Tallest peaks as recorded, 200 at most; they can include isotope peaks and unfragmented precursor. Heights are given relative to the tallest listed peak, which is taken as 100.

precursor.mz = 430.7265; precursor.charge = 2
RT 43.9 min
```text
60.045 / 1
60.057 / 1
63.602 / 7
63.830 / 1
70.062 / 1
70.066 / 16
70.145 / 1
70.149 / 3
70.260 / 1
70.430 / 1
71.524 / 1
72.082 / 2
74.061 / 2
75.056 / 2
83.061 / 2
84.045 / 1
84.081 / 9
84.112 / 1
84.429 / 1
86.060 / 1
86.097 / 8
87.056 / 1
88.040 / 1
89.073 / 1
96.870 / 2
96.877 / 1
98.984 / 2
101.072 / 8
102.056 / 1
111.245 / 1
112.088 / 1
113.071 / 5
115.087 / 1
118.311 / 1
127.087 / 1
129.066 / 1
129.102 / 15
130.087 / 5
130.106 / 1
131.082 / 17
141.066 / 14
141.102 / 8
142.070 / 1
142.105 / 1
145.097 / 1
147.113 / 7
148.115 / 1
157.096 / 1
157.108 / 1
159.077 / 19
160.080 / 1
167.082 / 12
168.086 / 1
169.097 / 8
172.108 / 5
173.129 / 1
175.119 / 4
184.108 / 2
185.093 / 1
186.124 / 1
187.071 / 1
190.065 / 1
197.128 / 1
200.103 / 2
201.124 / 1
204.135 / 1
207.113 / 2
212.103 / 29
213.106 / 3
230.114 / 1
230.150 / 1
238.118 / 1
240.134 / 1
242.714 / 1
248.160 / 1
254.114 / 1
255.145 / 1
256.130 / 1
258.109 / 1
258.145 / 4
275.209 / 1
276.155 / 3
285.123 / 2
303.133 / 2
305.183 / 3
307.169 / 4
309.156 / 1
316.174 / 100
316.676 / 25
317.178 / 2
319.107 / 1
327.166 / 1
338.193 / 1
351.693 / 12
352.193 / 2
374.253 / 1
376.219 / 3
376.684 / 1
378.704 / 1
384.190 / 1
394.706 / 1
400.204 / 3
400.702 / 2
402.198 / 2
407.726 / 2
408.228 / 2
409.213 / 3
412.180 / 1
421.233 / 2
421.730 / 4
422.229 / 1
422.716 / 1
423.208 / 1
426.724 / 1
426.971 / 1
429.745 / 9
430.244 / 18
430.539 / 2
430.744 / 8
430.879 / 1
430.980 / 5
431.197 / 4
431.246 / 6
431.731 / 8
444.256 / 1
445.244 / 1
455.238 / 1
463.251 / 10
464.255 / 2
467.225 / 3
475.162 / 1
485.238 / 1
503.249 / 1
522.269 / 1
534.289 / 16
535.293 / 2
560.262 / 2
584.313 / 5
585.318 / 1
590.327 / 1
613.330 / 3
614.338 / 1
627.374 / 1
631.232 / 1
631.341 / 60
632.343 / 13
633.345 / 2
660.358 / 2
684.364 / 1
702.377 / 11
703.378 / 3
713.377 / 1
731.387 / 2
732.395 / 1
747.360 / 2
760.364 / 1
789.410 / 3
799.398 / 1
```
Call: ASAPASAGTK (0.99)
Elemental formula: C35H61N11O14
Mass error: -1.7 ppm
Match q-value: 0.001
Measured neutral mass: 859.438 Da
Specificity: one end was not made by the enzyme
Order not fixed by the main ion series: none
Labelled peaks:
316.174: y7^2+
631.341: y7
212.103: b3-H2O
316.676: y7^2+ isotope
159.077: b2
131.082: a2
534.289: y6
70.066: Imm-P
129.102: y1-H2O
141.066: b2-H2O
632.343: y7 isotope
351.693: y8^2+
702.377: y8
463.251: y5
84.081: Imm-K-NH3
141.102: int. AP-CO
169.097: int. AP
101.072: int. AG-CO
147.113: y1
130.087: y1-NH3
307.169: y7-H2O^2+
703.378: y8 isotope
305.183: y3
789.410: y9
376.219: y4
213.106: b3-H2O isotope
613.330: y7-H2O
467.225: b6-H2O
352.193: y8^2+ isotope
74.061: Imm-T
317.178: y7^2+ 2nd isotope
535.293: y6 isotope
464.255: y5 isotope
633.345: y7 2nd isotope
248.160: y2
309.156: b4-H2O
230.114: b3
256.130: int. SAP
384.190: int. PASAG
485.238: b6
129.066: int. AG
327.166: b4
60.045: Imm-S
684.364: y8-H2O
142.070: b2-H2O isotope
130.106: y1-H2O isotope
238.118: int. SAP-H2O
445.244: y5-H2O
614.338: y7-H2O isotope
240.134: int. APA
160.080: b2 isotope
148.115: y1 isotope
230.150: y2-H2O
142.105: int. AP-CO isotope

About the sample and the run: Conditions of this sample: organism: Synechococcus; treatment: cyanophage infection. Proteolysis was carried out with trypsin. Fragmentation by HCD; spectra measured on Q Exactive.